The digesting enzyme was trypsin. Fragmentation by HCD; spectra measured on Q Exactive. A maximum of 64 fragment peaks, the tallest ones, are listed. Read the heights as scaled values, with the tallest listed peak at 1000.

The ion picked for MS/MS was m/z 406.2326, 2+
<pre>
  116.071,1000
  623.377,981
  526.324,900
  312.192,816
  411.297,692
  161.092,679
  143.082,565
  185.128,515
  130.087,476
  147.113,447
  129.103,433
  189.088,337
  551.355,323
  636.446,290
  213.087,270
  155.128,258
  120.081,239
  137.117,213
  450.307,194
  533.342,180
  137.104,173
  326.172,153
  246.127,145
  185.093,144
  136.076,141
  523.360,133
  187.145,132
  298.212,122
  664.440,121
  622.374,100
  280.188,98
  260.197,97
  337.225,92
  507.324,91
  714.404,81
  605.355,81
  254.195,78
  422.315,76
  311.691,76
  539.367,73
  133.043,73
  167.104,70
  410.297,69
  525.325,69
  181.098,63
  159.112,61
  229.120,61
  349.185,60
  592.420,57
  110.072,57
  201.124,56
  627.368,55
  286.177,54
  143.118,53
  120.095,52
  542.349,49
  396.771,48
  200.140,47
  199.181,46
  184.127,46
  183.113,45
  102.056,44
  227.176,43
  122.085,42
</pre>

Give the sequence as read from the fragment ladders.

At charge 2+, a precursor m/z of 406.2326 gives a neutral mass of 810.451 Da.

Here is the y series, read from the C-terminus and starting from water plus a proton (19.018):
y1 185.128: +166.110 = R(+10.01)
y2 298.212: +113.084 = L/I
y3 411.297: +113.085 = L/I
y4 526.324: +115.027 = D
y5 623.377: +97.053 = P
Remaining mass between the last y ion and MH+: 188.08 = possibly G + M, or S + T

Sequence with mass gaps: <gap 188.08>PDLLR[+10.0083]. Leu and Ile weigh the same, so both are written L.

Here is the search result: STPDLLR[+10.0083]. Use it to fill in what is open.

188.08: ST, 188.080 by calculation
Its calculated mass is 810.447 Da, and the precursor gives 810.451.

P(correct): 99%
What each peak is: 161.092 (a2+) | 185.128 (y1+) | 189.088 (b2+) | 298.212 (y2+) | 312.192 (y5++) | 326.172 (internal-PDL) | 411.297 (y3+) | 526.324 (y4+) | 623.377 (y5+)